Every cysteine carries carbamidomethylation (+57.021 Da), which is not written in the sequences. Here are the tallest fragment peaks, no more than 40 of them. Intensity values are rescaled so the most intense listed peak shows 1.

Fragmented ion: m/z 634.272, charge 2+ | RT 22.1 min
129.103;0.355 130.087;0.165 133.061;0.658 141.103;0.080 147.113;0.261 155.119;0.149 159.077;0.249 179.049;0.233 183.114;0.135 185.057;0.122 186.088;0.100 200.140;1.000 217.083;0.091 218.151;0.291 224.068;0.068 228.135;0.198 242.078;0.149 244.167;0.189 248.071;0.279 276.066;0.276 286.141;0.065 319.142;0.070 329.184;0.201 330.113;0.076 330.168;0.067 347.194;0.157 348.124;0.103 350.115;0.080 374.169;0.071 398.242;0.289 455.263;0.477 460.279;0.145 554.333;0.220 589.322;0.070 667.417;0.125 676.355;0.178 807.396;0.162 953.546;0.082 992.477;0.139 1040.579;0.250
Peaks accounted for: 129.10 = y1-H2O, 130.09 = y1-NH3, 147.11 = y1, 200.14 = y2-H2O, 218.15 = y2, 248.07 = a2, 276.07 = b2, 329.18 = y3-H2O, 330.11 = int MSE-H2O, 330.17 = y3-NH3, 347.19 = y3, 348.12 = int MSE, 460.28 = y4, 589.32 = y5, 676.36 = y6, 807.40 = y7, 992.48 = y9
ID: N(+0.98)CGQMSEIEAK
Match confidence: confident, 99%
Competing matches: none found
Elemental formula: C49H82N14O21S2; Share of listed intensity explained: 49%; Bonds covered: 8 of 10; Source protein: Talin-1 (TLN1, Q9Y490); Taxon: Homo sapiens; Measured neutral mass: 1266.529 Da; Residues whose order the peaks leave open: N1-C2, G3-Q4

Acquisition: Source organism: Homo sapiens. Sample conditions: clinical group: histologically normal; time: adult; material: platelets; extract: basic reversed-phase peptide fractionation; method: basic reversed-phase fractionation, LTQ Orbitrap Velos; fraction: 04. The proteins underwent trypsin digestion. Fragmentation = HCD.